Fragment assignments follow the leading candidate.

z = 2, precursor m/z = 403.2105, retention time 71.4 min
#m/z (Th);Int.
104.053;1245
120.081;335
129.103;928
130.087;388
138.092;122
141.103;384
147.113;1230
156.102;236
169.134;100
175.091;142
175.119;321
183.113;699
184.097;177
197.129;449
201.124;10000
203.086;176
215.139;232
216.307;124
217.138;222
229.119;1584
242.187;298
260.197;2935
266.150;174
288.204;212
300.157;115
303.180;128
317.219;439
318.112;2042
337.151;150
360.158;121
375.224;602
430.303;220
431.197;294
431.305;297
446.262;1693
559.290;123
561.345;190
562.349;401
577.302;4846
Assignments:
104.053 → Imm-M
129.103 → y1-18
130.087 → y1-17
147.113 → y1
175.091 → internal-MA-28
201.124 → a2
203.086 → internal-MA
229.119 → b2
242.187 → y2-18
260.197 → y2
300.157 → internal-ADL
318.112 → internal-MAD
360.158 → b3
375.224 → y3
431.197 → b4
446.262 → y4
559.290 → y5-18
577.302 → y5
Best hit: DLMADLK
Posterior probability: 99%
PTMs: none
Calculated monoisotopic mass: 804.4051 Da
Intensity explained: 84%
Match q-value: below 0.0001
Neutral mass: 804.406 Da

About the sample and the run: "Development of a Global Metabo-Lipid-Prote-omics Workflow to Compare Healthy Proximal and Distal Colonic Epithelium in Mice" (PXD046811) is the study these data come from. The sample was prepared from Mus musculus. Experimental condition: genotype: wild type; health: healthy. Digestion: trypsin. Fragment spectra were generated by HCD and measured on Q Exactive HF-X.